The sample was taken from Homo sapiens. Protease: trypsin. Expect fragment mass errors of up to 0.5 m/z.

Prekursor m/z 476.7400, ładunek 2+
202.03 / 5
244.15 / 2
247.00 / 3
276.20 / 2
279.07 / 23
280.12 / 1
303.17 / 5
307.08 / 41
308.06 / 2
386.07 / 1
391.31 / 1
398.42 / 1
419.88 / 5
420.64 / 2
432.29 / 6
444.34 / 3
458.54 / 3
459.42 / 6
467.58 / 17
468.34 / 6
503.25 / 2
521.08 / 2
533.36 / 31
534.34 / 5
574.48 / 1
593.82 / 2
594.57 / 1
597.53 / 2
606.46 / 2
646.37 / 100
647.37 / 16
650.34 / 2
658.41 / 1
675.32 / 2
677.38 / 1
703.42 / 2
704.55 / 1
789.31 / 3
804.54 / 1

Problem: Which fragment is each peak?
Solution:
y2+: 303.17
y3+: 432.29
y4+: 533.36
y5+: 646.37
y6+: 789.31
b2+: 307.08
b4-H2O+: 503.25
a2+: 279.07
precursor-H2O++: 467.58
y4+ isotope: 534.34
y5+ isotope: 647.37

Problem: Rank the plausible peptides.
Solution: YE[+14.0157]ITEQR
Confidence: fairly high, 90%

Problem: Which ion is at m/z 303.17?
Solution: m/z 303.17 is labelled y2+, which refers to the last 2 residues (QR), charge 1+.

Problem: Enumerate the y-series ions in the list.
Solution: y2, y3, y4, y5 and y6.

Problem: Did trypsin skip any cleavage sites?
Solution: None present.